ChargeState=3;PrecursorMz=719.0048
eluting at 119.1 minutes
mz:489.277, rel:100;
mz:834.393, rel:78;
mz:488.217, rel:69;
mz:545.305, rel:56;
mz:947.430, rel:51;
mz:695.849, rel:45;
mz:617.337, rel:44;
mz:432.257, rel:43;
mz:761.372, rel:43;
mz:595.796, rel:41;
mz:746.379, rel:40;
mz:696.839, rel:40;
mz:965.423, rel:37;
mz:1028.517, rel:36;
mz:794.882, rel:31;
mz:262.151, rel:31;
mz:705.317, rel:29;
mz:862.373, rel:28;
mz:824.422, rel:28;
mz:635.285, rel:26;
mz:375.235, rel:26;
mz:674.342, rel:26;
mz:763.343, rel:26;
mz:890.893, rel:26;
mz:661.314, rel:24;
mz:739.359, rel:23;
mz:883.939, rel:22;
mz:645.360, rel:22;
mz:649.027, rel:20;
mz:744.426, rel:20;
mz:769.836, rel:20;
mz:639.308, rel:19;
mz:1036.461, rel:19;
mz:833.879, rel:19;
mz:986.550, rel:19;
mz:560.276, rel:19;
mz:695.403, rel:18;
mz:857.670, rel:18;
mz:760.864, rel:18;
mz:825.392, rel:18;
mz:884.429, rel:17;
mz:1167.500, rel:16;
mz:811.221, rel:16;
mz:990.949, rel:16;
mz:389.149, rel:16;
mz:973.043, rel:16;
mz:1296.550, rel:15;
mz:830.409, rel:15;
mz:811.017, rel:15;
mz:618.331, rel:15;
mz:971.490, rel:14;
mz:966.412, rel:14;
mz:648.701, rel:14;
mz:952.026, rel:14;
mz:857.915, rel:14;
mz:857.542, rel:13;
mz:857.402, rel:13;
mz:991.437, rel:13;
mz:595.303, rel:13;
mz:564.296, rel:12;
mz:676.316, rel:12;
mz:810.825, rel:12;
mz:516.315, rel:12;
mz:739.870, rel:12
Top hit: GAMEVFQAMAMQ[+0.9840]LEQGGLSR
Match probability: 0.90
Other possibilities: -
Modifications: deamidation on Q12 | Chemical formula: C90H147N25O30S3 | Monoisotopic mass: 2153.9908 Da | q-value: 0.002 | Precursor neutral mass: 2153.993 Da | Order taken from the database: G1-A2, M3-E4, S19-R20
Peak annotations:
mz:489.277, rel:100, ion:y5;
mz:834.393, rel:78, ion:?;
mz:488.217, rel:69, ion:b5;
mz:545.305, rel:56, ion:?;
mz:947.430, rel:51, ion:?;
mz:695.849, rel:45, ion:?;
mz:617.337, rel:44, ion:y6;
mz:432.257, rel:43, ion:y4;
mz:761.372, rel:43, ion:?;
mz:595.796, rel:41, ion:y11^2;
mz:746.379, rel:40, ion:y7;
mz:696.839, rel:40, ion:y13^2;
mz:965.423, rel:37, ion:b9;
mz:1028.517, rel:36, ion:?;
mz:794.882, rel:31, ion:?;
mz:262.151, rel:31, ion:y2;
mz:705.317, rel:29, ion:?;
mz:862.373, rel:28, ion:?;
mz:824.422, rel:28, ion:?;
mz:635.285, rel:26, ion:b6;
mz:375.235, rel:26, ion:y3;
mz:674.342, rel:26, ion:?;
mz:763.343, rel:26, ion:b7;
mz:890.893, rel:26, ion:?;
mz:661.314, rel:24, ion:y12^2;
mz:739.359, rel:23, ion:?;
mz:883.939, rel:22, ion:y16^2;
mz:645.360, rel:22, ion:?;
mz:649.027, rel:20, ion:?;
mz:744.426, rel:20, ion:?;
mz:769.836, rel:20, ion:?;
mz:639.308, rel:19, ion:?;
mz:1036.461, rel:19, ion:b10;
mz:833.879, rel:19, ion:?;
mz:986.550, rel:19, ion:?;
mz:560.276, rel:19, ion:y10^2;
mz:695.403, rel:18, ion:?;
mz:857.670, rel:18, ion:?;
mz:760.864, rel:18, ion:y14^2;
mz:825.392, rel:18, ion:y15-H2O^2;
mz:884.429, rel:17, ion:?;
mz:1167.500, rel:16, ion:b11;
mz:811.221, rel:16, ion:?;
mz:990.949, rel:16, ion:?;
mz:389.149, rel:16, ion:b4;
mz:973.043, rel:16, ion:?;
mz:1296.550, rel:15, ion:b12;
mz:830.409, rel:15, ion:?;
mz:811.017, rel:15, ion:?;
mz:618.331, rel:15, ion:?;
mz:971.490, rel:14, ion:?;
mz:966.412, rel:14, ion:?;
mz:648.701, rel:14, ion:?;
mz:952.026, rel:14, ion:?;
mz:857.915, rel:14, ion:?;
mz:857.542, rel:13, ion:?;
mz:857.402, rel:13, ion:?;
mz:991.437, rel:13, ion:?;
mz:595.303, rel:13, ion:?;
mz:564.296, rel:12, ion:?;
mz:676.316, rel:12, ion:y18^3;
mz:810.825, rel:12, ion:?;
mz:516.315, rel:12, ion:?;
mz:739.870, rel:12, ion:?

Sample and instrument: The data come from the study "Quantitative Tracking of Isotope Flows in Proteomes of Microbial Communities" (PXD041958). Sample conditions: organism: acid mine drainage microbial community; material: biofilm; time: time point 0; setting: laboratory bioreactor, 40 °C, aerobic. The sample was digested using trypsin. The instrument was LTQ Orbitrap Velos, and the fragmentation method was CID.